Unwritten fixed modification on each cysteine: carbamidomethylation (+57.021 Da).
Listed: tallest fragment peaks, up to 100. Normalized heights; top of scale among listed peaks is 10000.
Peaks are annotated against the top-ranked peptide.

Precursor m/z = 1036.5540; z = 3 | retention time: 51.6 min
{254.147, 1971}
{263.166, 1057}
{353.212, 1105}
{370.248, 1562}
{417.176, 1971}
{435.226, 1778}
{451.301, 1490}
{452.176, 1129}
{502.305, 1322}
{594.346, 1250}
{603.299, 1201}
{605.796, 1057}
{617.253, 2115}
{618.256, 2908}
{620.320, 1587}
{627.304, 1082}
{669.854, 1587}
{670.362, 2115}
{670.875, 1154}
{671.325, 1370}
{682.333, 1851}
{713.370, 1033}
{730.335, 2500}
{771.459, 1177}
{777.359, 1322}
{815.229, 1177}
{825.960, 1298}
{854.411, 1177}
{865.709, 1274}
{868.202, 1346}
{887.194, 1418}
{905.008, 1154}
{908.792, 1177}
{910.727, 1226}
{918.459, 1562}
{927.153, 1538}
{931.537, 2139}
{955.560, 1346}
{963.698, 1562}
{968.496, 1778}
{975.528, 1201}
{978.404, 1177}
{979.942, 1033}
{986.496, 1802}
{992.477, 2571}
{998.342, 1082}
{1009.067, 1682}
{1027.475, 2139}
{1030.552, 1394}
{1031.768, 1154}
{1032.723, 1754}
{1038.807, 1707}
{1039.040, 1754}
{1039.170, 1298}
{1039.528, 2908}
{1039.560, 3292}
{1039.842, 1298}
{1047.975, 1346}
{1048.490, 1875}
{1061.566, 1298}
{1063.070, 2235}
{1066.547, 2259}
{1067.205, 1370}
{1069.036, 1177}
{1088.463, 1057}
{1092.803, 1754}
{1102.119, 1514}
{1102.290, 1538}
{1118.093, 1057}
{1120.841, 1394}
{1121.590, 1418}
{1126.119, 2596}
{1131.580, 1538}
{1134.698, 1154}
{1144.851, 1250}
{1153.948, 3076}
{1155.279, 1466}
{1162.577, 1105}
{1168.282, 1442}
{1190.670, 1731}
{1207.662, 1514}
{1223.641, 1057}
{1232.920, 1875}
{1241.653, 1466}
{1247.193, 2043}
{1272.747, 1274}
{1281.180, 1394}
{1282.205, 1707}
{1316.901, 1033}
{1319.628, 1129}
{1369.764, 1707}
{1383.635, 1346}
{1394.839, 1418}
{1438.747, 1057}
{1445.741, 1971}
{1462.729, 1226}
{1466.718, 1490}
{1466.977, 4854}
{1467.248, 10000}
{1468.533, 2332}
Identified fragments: y13 at 1438.747, y20^2 at 1061.566, b4 at 417.176, b6 +EA at 617.253, b7 +I at 730.335, b9 +KQ at 986.496, b12^2 +PGV at 620.320, b13^2 +V at 669.854, b23^2 at 1207.662, b28^2 at 1467.248, y18-H2O^2 at 975.528, b9-H2O at 968.496, parent-H2O^3 at 1030.552, b13^2+i at 670.362
Best candidate: [-17.0265]-QTFGEAIKQPGVVFIAAKFDGILGMAYPR
Match confidence: probable
PTMs: cyclisation to pyroglutamate on the N-terminus
Formula: C146H223N35O38S
Precursor mass error: +2.8 ppm
Matched intensity: 19%
Bond coverage: 9 of 28
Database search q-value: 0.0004
Observed mass: 3106.640 Da

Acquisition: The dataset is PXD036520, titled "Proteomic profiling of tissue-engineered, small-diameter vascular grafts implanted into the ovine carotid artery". The sample was prepared from Ovis aries. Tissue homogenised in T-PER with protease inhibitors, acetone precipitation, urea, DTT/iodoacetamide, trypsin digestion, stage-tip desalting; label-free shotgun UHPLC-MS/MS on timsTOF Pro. Proteolytic enzyme: trypsin. The mass spectrometer used for acquisition was timsTOF Pro.